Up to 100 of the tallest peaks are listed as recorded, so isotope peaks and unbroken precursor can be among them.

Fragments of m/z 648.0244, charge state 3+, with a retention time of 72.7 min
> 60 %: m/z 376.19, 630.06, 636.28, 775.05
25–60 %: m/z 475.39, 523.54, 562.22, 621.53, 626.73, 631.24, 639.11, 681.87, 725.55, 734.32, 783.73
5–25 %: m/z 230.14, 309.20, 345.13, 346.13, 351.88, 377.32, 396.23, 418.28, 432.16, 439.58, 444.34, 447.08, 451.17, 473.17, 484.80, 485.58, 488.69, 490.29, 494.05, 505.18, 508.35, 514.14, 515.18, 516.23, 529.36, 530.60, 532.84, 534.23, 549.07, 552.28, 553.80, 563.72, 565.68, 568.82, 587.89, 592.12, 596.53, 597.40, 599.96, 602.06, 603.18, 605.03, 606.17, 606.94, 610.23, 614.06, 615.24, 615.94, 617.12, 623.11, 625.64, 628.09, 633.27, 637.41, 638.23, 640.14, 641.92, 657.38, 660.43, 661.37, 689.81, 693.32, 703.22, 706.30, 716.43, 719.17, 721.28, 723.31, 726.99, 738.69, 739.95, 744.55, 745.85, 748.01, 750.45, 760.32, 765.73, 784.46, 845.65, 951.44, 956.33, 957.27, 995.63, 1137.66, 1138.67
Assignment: SRPFTVAASFQSTSVK[TMT6plex] (prob. 98%)
Modified residues: a TMT 6/10/11-plex tag on K16 | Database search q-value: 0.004 | Order taken from the database: S1-V6, A7-F10, S12-T13
Fragment annotation: 376.19 y1+ +K[TMT6plex], 475.39 y2+ +V, 562.22 y3+ +S, 750.45 y5+ +ST, 628.09 y10++, 532.84 b10++, 734.32 b14++, 783.73 b15++ +V, 681.87 b13-H2O++, 775.05 b15-H2O++, 377.32 y1+ M+1

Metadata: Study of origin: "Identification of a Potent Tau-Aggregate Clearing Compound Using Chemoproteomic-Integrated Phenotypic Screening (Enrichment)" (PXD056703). The sample is from Homo sapiens. Conditions of this sample: strain: SH-SY5Y; material: cell lysate; extract: streptavidin enrichment of probe-labelled proteins. The sample was digested using trypsin. Fragment spectra were generated by CID and measured on Orbitrap Fusion Lumos. Fragments were measured at unit resolution, so match them within 0.5 m/z.